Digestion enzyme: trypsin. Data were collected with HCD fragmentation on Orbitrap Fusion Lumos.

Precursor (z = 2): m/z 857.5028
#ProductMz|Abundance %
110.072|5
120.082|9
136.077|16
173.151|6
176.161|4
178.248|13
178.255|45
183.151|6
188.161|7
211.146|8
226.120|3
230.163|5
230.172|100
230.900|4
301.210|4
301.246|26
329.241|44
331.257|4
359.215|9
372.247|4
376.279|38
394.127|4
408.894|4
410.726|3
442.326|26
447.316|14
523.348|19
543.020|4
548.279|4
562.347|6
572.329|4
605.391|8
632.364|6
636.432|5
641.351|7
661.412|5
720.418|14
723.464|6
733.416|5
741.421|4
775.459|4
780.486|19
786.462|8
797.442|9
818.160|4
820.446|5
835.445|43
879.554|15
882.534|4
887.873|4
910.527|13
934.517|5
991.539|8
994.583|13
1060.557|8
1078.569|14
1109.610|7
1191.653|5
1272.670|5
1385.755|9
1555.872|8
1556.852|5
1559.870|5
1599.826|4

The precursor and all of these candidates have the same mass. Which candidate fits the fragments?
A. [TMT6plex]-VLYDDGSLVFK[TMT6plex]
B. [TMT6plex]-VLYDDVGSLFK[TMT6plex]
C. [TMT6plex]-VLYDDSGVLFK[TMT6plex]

The answer is B.

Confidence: 99%
Interpreted peaks:
376.28 y1
523.35 y2
636.43 y3
723.46 y4
780.49 y5
879.55 y6
994.58 y7
1109.61 y8
1272.67 y9
1385.76 y10
329.24 b1
442.33 b2
605.39 b3
720.42 b4
835.45 b5
934.52 b6
991.54 b7
1078.57 b8
1191.65 b9
1060.56 b8-H2O
301.25 a1
394.13 internal YDD
120.08 imm F
136.08 imm Y
230.17 cleaved tag